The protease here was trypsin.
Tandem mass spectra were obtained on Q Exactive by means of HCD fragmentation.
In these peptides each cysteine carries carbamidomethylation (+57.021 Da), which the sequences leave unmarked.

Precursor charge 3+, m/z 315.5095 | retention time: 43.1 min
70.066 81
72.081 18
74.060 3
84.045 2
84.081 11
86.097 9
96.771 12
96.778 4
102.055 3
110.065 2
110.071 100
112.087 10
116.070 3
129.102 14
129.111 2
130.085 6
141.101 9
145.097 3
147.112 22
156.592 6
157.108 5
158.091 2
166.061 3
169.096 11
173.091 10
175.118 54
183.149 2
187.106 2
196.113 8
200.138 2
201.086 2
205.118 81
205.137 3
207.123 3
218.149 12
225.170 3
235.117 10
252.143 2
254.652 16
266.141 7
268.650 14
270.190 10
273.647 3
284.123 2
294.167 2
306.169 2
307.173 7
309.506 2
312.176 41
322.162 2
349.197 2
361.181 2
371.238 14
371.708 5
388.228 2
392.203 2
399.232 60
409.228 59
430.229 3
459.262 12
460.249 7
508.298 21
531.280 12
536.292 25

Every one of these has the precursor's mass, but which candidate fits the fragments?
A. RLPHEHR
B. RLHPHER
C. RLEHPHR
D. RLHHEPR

(C)

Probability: 99%
Identified fragments: y1 = 175.118, y2 = 312.176, y2^2 = 156.592, y3 = 409.228, y3^2 = 205.118, y4^2 = 273.647, b2 = 270.190, b3 = 399.232, b4 = 536.292, b4^2 = 268.650, y1-18 = 157.108, y1-17 = 158.091, y2-18 = 294.167, y3-17 = 392.203, a1 = 129.111, a3 = 371.238, a4 = 508.298, precursor-18^3 = 309.506, int. HP-28 = 207.123, int. HP = 235.117, imm(P) = 70.066, imm(E-18) = 84.045, imm(L/I) = 86.097, imm(E) = 102.055, imm(H) = 110.071, imm(R-17) = 112.087